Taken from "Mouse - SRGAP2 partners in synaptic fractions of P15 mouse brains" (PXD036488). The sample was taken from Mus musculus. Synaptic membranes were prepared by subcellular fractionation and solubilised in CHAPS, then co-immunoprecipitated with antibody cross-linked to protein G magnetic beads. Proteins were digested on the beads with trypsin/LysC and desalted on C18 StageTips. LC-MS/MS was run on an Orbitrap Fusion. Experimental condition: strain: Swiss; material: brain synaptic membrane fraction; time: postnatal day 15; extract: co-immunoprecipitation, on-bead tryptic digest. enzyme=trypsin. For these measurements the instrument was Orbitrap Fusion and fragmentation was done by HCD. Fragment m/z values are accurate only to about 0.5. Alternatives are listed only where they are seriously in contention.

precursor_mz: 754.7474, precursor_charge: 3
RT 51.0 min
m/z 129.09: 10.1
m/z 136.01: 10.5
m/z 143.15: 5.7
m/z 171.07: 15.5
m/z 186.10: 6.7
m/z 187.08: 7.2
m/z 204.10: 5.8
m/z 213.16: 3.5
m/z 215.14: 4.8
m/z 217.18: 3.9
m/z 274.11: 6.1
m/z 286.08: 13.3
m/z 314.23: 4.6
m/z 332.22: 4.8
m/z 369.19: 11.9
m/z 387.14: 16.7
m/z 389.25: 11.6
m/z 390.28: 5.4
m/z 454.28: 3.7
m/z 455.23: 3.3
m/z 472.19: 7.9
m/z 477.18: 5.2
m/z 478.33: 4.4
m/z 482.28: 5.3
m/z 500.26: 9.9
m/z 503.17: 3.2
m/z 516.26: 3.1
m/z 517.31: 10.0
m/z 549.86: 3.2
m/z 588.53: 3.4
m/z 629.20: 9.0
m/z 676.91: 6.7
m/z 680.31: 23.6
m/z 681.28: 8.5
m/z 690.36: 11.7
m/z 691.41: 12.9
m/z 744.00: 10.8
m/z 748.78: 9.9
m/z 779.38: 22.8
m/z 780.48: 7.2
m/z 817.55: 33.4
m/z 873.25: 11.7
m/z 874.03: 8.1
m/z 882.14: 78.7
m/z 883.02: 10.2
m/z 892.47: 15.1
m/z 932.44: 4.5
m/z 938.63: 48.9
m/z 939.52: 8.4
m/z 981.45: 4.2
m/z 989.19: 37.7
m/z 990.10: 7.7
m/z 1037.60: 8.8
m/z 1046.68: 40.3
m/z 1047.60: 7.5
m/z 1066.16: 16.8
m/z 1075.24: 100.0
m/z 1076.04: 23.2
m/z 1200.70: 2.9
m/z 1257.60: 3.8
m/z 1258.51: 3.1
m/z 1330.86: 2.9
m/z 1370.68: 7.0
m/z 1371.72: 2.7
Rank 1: IGDTIEFRGPNGLLVYQGKGK (confidence 99%)
Mods: none | Molecular formula: C102H164N28O30 | Calculated monoisotopic mass: 2261.2168 Da | Protein's organism: Mus musculus | Observed mass: 2261.220 Da | Order taken from the database: G9-N11, G20-K21
Peak identities:
- y1-H2O, 129.09
- imm(Y), 136.01
- a2, 143.15
- b2, 171.07
- y2-H2O, 186.10
- y2-NH3, 187.08
- y2, 204.10
- b3, 286.08
- y3-H2O, 314.23
- y3, 332.22
- b4-H2O, 369.19
- b4, 387.14
- y4, 389.25
- a5, 472.19
- b5-H2O, 482.28
- b5, 500.26
- y9(2+), 503.17
- y5, 517.31
- b6 or b12(2+), 629.20
- b13-H2O(2+), 676.91
- y6, 680.31
- y6 iso1, 681.28
- y14(2+), 744.00
- p-H2O(3+), 748.78
- y7, 779.38
- y7 iso1, 780.48
- y15(2+), 817.55
- y16(2+), 882.14
- y8, 892.47
- b8, 932.44
- y17(2+), 938.63
- y18(2+), 989.19
- y19-H2O(2+), 1037.60
- y19(2+), 1046.68
- y20-H2O(2+), 1066.16
- y20(2+), 1075.24
- b11, 1200.70
- b12, 1257.60
- b12 iso1, 1258.51
- b13, 1370.68
- b13 iso1, 1371.72